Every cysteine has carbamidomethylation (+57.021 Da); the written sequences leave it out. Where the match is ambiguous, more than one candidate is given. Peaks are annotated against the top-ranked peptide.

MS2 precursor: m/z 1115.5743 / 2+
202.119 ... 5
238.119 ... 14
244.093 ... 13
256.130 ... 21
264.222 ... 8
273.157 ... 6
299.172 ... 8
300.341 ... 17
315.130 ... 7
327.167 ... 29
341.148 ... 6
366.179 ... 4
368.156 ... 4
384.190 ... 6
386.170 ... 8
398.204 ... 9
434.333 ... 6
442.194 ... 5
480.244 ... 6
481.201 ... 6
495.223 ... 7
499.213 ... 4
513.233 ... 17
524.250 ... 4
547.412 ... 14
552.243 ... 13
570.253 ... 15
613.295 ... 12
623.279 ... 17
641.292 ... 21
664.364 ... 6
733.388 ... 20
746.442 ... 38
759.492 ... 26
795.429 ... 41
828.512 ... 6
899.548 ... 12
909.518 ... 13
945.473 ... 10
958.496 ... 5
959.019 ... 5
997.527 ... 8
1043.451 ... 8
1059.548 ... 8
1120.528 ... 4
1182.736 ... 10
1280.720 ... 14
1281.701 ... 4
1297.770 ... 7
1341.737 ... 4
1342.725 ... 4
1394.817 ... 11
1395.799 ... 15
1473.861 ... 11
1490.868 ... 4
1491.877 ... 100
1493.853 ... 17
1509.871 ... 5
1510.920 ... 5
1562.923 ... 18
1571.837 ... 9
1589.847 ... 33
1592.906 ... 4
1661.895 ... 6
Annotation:
int. APS-18 238.119
b3 244.093
int. APS 256.130
y2 264.222
b4 315.130
int. APSA 327.167
int. DGAP 341.148
y4 434.333
int. PPDGL 480.244
b6-18 481.201
b6 499.213
y5 547.412
b7-18 552.243
b7 570.253
a8 613.295
b8-18 623.279
b8 641.292
y15-98^2+ 746.442
y7 759.492
y15^2+ 795.429
y8-98 828.512
y9-98 899.548
y19-98^2+ 909.518
y9 997.527
b13 1120.528
y12-98 1182.736
y12 1280.720
y13-98 1297.770
y14-98 1394.817
y15-98 1491.877
y16-98 1562.923
y15-18 1571.837
y15 1589.847
Ranking: {"ADGAPSAAPPDGLLAS[+79.9663]PDLGLLK[+4.0251]": "very high, 99%"}
Modifications: phosphorylation on S16 and a SILAC label on K23 | Calculated monoisotopic mass: 2229.1232 Da | Share of listed intensity explained: 70% | Cleavages seen: 12 of 22 | Protein match: Transcription factor JunD (JUND, P17535) | Location: 75-97 | Protein's organism: Homo sapiens | Precursor neutral mass: 2229.134 Da | Stretches of unproven order: A1-G3, P5-S6, P9-D11, G12-L13, A15-S16, P17-D18, G20-L21, L22-K23

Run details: The sample was obtained from Homo sapiens. Experimental condition: strain: Jurkat (CD22BBz CAR clone) co-incubated with NALM6; material: cells; time: 15 min co-incubation; extract: phosphopeptides (TiO2 and Fe-NTA enrichment); fraction: high pH fraction 6. Digestion was done with trypsin. Measured on Q Exactive HF-X (HCD).